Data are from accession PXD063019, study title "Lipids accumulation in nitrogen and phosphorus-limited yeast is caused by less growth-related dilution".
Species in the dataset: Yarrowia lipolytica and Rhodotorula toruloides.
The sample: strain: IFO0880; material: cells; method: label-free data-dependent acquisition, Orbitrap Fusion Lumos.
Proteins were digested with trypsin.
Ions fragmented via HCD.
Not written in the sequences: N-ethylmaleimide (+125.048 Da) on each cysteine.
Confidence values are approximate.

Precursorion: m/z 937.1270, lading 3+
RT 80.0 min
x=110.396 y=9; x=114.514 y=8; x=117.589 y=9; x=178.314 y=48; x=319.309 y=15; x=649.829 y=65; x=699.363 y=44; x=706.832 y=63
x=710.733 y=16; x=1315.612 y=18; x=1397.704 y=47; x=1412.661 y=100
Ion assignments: 649.829 (b11++), 699.363 (b12++), 706.832 (y12++), 1315.612 (y11), 1397.704 (b12), 1412.661 (y12)
Sequence: KPGHFFLDELNVPYEDEGDYVVVK
Conf.: low
Other possibilities: none